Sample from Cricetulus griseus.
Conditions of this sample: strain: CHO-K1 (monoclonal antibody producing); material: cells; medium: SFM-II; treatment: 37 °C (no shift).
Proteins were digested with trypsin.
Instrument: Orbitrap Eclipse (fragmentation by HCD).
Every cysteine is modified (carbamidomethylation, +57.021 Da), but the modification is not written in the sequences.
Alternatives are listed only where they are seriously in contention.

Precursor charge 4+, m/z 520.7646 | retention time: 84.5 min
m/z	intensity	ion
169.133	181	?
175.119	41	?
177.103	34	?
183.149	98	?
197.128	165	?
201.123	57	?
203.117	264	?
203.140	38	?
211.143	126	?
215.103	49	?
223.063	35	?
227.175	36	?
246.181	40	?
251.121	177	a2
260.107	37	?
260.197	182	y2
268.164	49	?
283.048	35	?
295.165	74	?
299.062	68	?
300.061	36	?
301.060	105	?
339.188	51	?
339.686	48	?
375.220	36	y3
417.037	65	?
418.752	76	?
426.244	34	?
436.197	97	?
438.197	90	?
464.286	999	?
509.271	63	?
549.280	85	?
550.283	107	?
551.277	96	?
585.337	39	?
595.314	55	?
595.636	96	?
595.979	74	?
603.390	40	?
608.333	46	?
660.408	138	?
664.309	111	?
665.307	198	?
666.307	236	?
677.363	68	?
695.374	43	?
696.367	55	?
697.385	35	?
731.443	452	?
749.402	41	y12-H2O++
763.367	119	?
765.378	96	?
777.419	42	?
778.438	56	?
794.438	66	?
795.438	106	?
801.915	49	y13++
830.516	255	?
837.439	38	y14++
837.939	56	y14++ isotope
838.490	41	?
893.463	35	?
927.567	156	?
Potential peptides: {"FMQASEDLLKEHYIDLK": 0.90}
Modifications: none
Theoretical neutral mass: 2079.0347 Da
Error: -2.6 ppm
Cleavages seen: 4 of 16
Source protein: Nucleoside diphosphate kinase (LOC100765914, G3HBD4)
Order not shown by the fragments: F1-Q3, S5-I14, L16-K17
Another precursor seems to contribute: VPTPNVSVVDLTCR/3 at m/z 519.61, with 175.12 is y1; 197.13 is b2; 436.20 is y3; 509.27 is b5; 549.28 is y4; 664.31 is y5; 695.37 is b7; 794.44 is b8